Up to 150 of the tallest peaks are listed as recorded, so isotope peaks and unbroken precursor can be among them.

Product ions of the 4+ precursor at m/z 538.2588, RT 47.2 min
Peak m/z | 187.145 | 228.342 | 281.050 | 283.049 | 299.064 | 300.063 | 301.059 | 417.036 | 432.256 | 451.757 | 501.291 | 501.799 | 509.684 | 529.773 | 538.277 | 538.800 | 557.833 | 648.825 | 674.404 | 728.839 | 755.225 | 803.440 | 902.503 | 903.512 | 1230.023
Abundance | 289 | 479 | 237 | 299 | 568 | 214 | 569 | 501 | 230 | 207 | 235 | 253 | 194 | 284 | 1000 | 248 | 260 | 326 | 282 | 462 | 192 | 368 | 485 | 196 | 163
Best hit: QEHC(cam)GC(cam)YTLVVENKLGSR 90%
PTMs: carbamidomethylation on C4 and carbamidomethylation on C6 | Intensity explained: 31% | Bond coverage: 6 of 17 | Source protein: Myosin light chain kinase, smooth muscle (Mylk, Q6PDN3) | Species: Mus musculus | Observed mass: 2149.006 Da | Order not fixed by the main ion series: Q1-T8, N13-K14, L15-R18
Annotated peaks: 432.26: y4+, 674.40: y6+, 803.44: y7+, 902.50: y8+, 451.76: y8++, 501.29: y9++, 557.83: y10++, 755.23: b6-NH3+, 509.68: b8-H2O++, 903.51: y8+ iso1

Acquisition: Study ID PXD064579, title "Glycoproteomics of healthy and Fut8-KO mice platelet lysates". Taxon: Mus musculus. The study checks by N-glycoproteomics whether knocking out Fut8, the enzyme that adds core fucose, removes core fucosylation from mouse platelet proteins. Platelet lysates from healthy wild-type mice (n = 3) and Fut8 knockout mice (n = 3) were compared. Experimental condition: material: platelet lysate; extract: HILIC glycopeptide enrichment of tryptic peptides. Digest: trypsin. Peptides were fragmented with HCD and the spectra were recorded on Orbitrap Exploris 480.